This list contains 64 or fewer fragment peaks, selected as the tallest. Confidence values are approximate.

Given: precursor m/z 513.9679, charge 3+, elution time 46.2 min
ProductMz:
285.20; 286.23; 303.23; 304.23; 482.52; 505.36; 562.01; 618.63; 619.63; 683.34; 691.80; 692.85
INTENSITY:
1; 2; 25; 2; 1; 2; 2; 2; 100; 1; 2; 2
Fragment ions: 303.23 is y2+ +QR | 505.36 is b5++ | 619.63 is b7++ +LD | 286.23 is y2-NH3+
Proposed sequence: [TMT6plex]-K[TMT6plex]TSSFLDQR
Reliability: confident, 99%
PTMs: a TMT 6/10/11-plex tag on the N-terminus and a TMT 6/10/11-plex tag on K1
Theoretical neutral mass: 1538.8822 Da
Precursor mass error: -0.2 ppm
Explained intensity: 91%
Bond coverage: 2 of 8
Measured neutral mass: 1538.882 Da
Order not fixed by the main ion series: K1-F5, L6-D7, Q8-R9

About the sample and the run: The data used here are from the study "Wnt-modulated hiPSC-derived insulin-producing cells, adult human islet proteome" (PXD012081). Species: Homo sapiens. Sample details: run type: fraction series; material: hiPSC-derived pancreatic endocrine cells and adult pancreatic islets (mixed in TMT pool); extract: basic pH reversed-phase peptide fraction. Digestion: trypsin. The fragmentation method was CID, and the measurements were made on Orbitrap Fusion. Expect fragment mass errors of up to 0.5 m/z.